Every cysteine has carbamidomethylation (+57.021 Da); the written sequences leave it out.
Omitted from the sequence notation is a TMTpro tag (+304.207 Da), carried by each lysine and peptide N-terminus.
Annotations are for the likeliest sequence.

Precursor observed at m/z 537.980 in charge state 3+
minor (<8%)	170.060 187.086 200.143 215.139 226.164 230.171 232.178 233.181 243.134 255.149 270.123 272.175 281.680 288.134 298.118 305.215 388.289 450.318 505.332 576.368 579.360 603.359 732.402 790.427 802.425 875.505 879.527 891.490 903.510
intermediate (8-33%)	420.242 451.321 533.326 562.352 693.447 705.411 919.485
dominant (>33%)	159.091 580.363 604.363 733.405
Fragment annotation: y_1 +K at 451.321 | y_1^2 at 226.164 | y_2 +E at 580.363 | y_3 +L at 693.447 | y_4 +W at 879.527 | b_1 +D at 420.242 | b_2 +L at 533.326 | b_3 +A at 604.363 | b_4 +E at 733.405 | b_5 +W at 919.485 | y_2-H2O at 562.352 | y_2-H2O^2 at 281.680 | a_2 at 505.332 | a_3 at 576.368 | a_4 at 705.411 | a_5 at 891.490 | int LE-CO at 215.139 | int LE at 243.134 | imm. W at 159.091 | tag ion at 305.215
Peptide call: DLAEWLEK (99%)
Intensity explained: 89% | Bond coverage: 7 of 7 | Taxon: Homo sapiens | Measured neutral mass: 1610.918 Da

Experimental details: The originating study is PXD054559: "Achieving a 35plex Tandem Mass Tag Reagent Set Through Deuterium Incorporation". The analysed material came from Homo sapiens. Sample conditions: material: cells. Digestion was done with trypsin. Tandem mass spectra were obtained by HCD.